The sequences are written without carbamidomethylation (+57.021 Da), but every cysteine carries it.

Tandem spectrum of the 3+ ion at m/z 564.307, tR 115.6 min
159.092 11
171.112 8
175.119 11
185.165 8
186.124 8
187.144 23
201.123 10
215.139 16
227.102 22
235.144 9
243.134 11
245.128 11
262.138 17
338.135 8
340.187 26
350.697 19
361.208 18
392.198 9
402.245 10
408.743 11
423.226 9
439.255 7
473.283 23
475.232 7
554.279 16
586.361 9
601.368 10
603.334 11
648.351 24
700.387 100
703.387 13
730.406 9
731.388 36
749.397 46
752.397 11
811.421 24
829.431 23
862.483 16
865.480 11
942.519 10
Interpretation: AGKPFFTIEPEIVDK
Posterior probability: 0.99
PTMs: none
Calculated mass: 1689.8978 Da
Bond coverage: 7 of 14
From protein: Propionate--CoA ligase (acs, O67872)
Protein positions: 437-451
Observed mass: 1689.899 Da
Stretches of unproven order: A1-F6, E11-I12, D14-K15
Assigned peaks: 186.12 is int(GK); 187.14 is int(TI-28); 215.14 is int(TI); 227.10 is int(EP); 243.13 is int(IE); 245.13 is int(PF); 262.14 is y2; 340.19 is int(IEP); 350.70 is y6^2; 361.21 is y3; 392.20 is int(PFF); 439.26 is int(PEIV); 554.28 is int(PEIVD); 603.33 is y5; 648.35 is b6; 700.39 is y6; 731.39 is b7-18; 749.40 is b7; 811.42 is y7-18; 829.43 is y7; 862.48 is b8; 942.52 is y8

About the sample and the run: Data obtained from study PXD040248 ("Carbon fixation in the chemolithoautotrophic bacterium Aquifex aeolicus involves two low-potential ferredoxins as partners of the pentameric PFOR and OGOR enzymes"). Sample source (organism): Aquifex aeolicus. The digesting enzyme was trypsin. Acquisition details: instrument Q Exactive, fragmentation HCD.